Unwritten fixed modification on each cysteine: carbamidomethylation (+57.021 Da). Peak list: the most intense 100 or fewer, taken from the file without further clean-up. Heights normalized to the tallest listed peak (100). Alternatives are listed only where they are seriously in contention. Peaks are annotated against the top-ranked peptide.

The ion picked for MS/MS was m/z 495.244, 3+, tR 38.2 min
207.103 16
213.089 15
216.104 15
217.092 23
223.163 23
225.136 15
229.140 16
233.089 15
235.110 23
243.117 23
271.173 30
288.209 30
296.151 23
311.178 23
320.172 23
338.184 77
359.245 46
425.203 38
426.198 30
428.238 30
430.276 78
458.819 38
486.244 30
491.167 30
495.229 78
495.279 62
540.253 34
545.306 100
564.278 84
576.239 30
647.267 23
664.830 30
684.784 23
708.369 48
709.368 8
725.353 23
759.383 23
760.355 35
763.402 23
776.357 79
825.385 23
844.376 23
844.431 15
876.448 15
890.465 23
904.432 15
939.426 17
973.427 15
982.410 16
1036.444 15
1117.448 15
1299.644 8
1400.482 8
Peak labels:
213.089 internal PD
271.173 y2-NH3
288.209 y2
320.172 b3-H2O
338.184 b3
359.245 y3
430.276 y4
545.306 y5
564.278 b5
708.369 y6
709.368 y6 13C
776.357 b7
939.426 b8
1036.444 b9-H2O
Proposed peptide: TVHPEPDYDAALR
Probability: 0.99
Elemental formula: C65H98N18O22 | Matched intensity: 40% | Backbone bonds with an ion: 7 of 12 | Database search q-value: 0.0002 | Residues the ladder does not order: T1-H3, P4-E5, P6-D7, L12-R13

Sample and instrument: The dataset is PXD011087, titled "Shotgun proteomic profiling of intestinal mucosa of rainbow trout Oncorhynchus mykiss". The biological material was derived from Oncorhynchus mykiss. Rainbow trout were bath-exposed to Yersinia ruckeri biotype 1 (CSF007-82) or biotype 2 (A7959-11), or mock-exposed to sterile broth, and the posterior intestinal mucosa was sampled to profile proteome changes. Pools of three fish form three biological replicates per group; these runs are the information-dependent acquisition runs at 3 days post exposure. The sample: material: posterior intestinal mucosa; treatment: Yersinia ruckeri biotype 2 (A7959-11) bath exposure; time: 3 days post exposure; extract: FASP tryptic digest. Proteins were cut into peptides with trypsin. What were the spectra measured on? TripleTOF 5600.